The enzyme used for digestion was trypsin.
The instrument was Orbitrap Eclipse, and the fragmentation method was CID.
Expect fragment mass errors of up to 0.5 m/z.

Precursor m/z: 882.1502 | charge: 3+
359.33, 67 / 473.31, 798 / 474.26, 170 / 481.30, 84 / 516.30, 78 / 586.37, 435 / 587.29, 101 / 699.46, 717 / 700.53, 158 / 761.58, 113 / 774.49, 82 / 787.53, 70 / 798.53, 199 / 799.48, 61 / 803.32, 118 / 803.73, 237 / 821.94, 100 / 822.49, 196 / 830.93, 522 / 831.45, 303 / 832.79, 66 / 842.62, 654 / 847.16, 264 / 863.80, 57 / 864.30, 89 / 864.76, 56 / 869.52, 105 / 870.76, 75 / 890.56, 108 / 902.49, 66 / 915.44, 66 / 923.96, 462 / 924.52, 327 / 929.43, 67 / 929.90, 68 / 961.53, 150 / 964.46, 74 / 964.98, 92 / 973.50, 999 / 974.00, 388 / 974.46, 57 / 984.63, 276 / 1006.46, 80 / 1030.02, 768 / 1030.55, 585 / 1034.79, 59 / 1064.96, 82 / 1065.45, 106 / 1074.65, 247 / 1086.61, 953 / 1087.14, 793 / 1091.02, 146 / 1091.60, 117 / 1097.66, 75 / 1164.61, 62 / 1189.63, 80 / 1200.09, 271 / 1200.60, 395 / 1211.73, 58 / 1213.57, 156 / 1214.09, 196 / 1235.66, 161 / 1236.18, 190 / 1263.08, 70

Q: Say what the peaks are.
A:
- 359.33: y3 +IAR
- 473.31: y4 +N
- 586.37: y5 +I
- 699.46: y6 +L
- 798.53: y7 +V
- 869.52: y8 +A
- 984.63: y9 +D
- 1097.66: y10 +L
- 1211.73: y11 +N
- 842.62: y15^2
- 761.58: b4
- 890.56: b5 +E
- 961.53: b6 +A
- 481.30: b6^2
- 1074.65: b7 +L
- 1189.63: b8 +D
- 774.49: b11^2 +DEN
- 830.93: b12^2 +L
- 923.96: b14^2 +DA
- 973.50: b15^2 +V
- 1030.02: b16^2 +L
- 1086.61: b17^2 +I
- 1200.60: b19^2 +NI
- 1235.66: b20^2 +A
- 821.94: b12-18^2
- 964.46: b15-18^2
- 474.26: y4 iso1
- 587.29: y5 iso1
- 700.53: y6 iso1
- 799.48: y7 iso1

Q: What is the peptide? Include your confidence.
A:
1. [+304.2071]-ITELEALDDENLDAVLINIAR | almost certain

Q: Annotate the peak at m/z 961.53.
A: The ion b6 accounts for m/z 961.53: the first 6 residues (ITELEA), charge 1+.